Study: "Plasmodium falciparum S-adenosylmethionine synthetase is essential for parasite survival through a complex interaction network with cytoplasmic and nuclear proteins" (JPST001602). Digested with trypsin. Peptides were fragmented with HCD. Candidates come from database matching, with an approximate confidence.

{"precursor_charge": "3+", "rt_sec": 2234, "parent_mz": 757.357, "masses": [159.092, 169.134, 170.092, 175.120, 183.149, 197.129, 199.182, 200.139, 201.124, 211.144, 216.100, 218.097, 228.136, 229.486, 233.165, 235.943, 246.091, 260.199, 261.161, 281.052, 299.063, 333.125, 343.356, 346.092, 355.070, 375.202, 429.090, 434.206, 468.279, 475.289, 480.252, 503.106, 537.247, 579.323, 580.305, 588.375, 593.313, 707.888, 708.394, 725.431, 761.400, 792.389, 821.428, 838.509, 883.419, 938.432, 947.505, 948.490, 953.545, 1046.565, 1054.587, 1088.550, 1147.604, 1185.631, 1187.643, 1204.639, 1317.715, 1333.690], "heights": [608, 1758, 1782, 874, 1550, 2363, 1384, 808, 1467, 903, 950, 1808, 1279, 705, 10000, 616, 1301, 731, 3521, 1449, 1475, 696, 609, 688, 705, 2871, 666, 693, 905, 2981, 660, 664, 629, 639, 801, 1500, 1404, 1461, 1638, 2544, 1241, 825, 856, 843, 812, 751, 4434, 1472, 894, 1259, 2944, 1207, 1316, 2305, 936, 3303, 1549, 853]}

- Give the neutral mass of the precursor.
  Subtract 1.00728 from the m/z and multiply the result by 3: 2269.049 Da.

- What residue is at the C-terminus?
  K = lysine.

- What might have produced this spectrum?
  FINMSDDDFMTDIHISQIK
Confidence: almost certain, 99%
Next best: none found

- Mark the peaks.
  233.17  a2
260.20  y2
261.16  b2
333.13  int NMS
375.20  b3
475.29  y4
588.38  y5
593.31  y10 2+
708.39  y6-NH3
725.43  y6
838.51  y7
953.55  y8
1054.59  y9
1185.63  y10
Probably mixed in: VPIGTVSVVDLVC[Carbamidomethyl]R, charge 2, m/z 757.43; its peaks: y1 175.12, b2 197.13, b5 468.28, y6 761.40, y8 947.51, y9 1046.57, y11 1204.64, y12 1317.72